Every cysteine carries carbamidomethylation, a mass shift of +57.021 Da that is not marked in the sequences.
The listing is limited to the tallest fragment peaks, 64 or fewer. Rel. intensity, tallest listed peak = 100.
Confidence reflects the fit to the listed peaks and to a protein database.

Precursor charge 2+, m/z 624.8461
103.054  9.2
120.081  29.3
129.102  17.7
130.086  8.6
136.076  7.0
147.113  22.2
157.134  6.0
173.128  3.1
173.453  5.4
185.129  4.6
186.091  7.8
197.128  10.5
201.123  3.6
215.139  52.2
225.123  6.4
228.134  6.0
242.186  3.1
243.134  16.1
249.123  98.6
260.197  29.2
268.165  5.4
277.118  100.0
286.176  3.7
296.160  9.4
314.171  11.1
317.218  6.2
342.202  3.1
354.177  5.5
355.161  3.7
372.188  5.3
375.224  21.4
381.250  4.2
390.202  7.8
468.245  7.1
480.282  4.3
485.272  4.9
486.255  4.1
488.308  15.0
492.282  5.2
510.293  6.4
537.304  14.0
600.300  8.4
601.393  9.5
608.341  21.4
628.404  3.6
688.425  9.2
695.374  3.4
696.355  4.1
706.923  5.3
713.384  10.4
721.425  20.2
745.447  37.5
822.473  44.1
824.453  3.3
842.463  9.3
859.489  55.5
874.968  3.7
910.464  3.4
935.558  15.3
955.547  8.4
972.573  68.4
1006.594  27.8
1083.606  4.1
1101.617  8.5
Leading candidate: FELNGSLIDIK
Confidence: 99%
Theoretical neutral mass: 1247.6762 Da; Explained intensity: 60%; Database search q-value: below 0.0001; From protein: Beta sliding clamp (dnaN, A0AA86AKS2); Species: Sulfurospirillum multivorans; Measured neutral mass: 1247.678 Da; Residues whose order the peaks leave open: none
Explained peaks:
y(1)	147.113
y(2)	260.197
y(3)	375.224
y(4)	488.308
y(5)	601.393
y(6)	688.425
y(7)	745.447
y(8)	859.489
y(9)	972.573
y(10)	1101.617
b(2)	277.118
b(3)	390.202
y(1)-H2O	129.102
y(1)-NH3	130.086
y(2)-H2O	242.186
y(8)-NH3	842.463
y(9)-NH3	955.547
y(10)-H2O	1083.606
b(3)-H2O	372.188
a(2)	249.123
int SL-CO	173.128
int SL	201.123
int LN	228.134
int LID	342.202
F immonium	120.081
Looks chimeric with: EIALTLAGYGLK/2 at m/z 624.86, with b(2) 243.134, b(3) 314.171, y(3) 317.218, y(4) 480.282, y(5) 537.304, y(6) 608.341, y(7) 721.425, y(8) 822.473, y(9) 935.558, y(10) 1006.594

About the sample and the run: Organisms in this study: Sulfurospirillum multivorans and Sulfurospirillum cavolei NBRC 109482. Proteomics of Sulfurospirillum multivorans and Sulfurospirillum cavolei to study fermentative hydrogen production. Cells were grown on pyruvate alone (fermentation) or pyruvate with fumarate as electron acceptor (respiration), and their proteomes were compared to identify the hydrogenase and enzymes involved in fermentation. Sample details: material: cells; extract: crude extract, short SDS gel cleanup. Proteins were cut into peptides with trypsin. Acquisition: HCD on Orbitrap Fusion.